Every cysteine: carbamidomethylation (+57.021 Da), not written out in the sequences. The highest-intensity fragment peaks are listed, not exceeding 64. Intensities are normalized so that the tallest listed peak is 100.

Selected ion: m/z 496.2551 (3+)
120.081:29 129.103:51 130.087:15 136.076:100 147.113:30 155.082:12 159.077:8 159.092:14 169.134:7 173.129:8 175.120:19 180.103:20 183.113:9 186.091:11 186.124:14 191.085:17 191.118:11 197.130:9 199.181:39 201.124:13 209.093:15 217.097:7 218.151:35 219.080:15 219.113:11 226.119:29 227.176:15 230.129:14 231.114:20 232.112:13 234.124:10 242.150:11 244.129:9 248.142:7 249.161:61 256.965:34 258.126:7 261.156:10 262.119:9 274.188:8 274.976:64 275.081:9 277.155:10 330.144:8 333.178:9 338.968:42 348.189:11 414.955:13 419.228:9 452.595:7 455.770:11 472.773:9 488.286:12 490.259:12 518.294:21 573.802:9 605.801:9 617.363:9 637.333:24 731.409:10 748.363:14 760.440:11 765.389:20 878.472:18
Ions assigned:
mz,ion
120.081,imm F
129.103,y1-H2O
130.087,y1-NH3
136.076,imm Y
147.113,y1
201.124,y2-NH3
218.151,y2
249.161,a2
277.155,b2
333.178,y3
518.294,y5
573.802,y11-CH4SO++
605.801,y11++
617.363,y6
731.409,y7
878.472,y8
Plausible peptides:
1) YIM[Oxidation]ANFNVGKDAK: secure
PTMs: oxidation on M3; Chemical formula: C66H103N17O20S; Calculated monoisotopic mass: 1485.7286 Da; Error: +10.0 ppm; Bond coverage: 8 of 12; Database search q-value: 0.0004; Order not shown by the fragments: Y1-I2, M3-N5, G9-K10

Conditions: Material from Mytilus galloprovincialis was analysed. Conditions of this sample: material: digestive gland. Proteolytic enzyme: trypsin. Acquisition was done on LTQ Orbitrap Velos.